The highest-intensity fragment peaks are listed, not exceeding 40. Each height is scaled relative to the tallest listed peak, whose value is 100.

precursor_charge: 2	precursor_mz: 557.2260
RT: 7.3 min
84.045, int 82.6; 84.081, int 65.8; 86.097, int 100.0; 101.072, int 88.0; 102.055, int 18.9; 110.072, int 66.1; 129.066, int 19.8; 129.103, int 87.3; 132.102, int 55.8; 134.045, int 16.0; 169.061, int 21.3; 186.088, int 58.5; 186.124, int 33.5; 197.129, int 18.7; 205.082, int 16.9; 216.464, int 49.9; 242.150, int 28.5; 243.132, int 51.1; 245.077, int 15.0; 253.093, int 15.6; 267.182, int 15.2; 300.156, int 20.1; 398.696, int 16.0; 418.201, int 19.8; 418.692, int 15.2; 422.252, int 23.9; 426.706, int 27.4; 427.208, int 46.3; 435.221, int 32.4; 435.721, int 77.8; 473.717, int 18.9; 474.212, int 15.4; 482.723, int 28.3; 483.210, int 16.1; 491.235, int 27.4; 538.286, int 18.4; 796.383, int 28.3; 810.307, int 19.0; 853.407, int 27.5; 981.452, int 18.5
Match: DEQGHENVAD
Confidence: 90%
PTMs: none
Calculated mass: 1112.4370 Da
Precursor error: +0.4 ppm
Share of listed intensity explained: 24%
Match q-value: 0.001
Observed mass: 1112.437 Da
Fragment matches: 84.045 (imm(E-H2O)), 101.072 (imm(Q)), 102.055 (imm(E)), 110.072 (imm(H)), 134.045 (y1), 205.082 (y2), 245.077 (b2), 418.201 (y4), 810.307 (b7)

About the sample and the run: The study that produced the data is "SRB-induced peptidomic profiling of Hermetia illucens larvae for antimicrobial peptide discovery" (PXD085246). Sampled organism(s): Hermetia illucens. The study looks for antimicrobial peptides that black soldier fly larvae make when challenged with the sulfate-reducing bacterium Desulfovibrio vulgaris. Fifth-instar larvae injected with D. vulgaris were compared with untreated control larvae by peptidomics, and upregulated peptides were screened as antimicrobial candidates. Sample details: material: whole larvae; time: fifth-instar larvae, 24 h after challenge; treatment: untreated control; extract: 8 M urea lysate, ultrafiltration filtrate (peptides). Which protease was used? None; the peptides were measured undigested. Instrument: Q Exactive HF-X (fragmentation by HCD).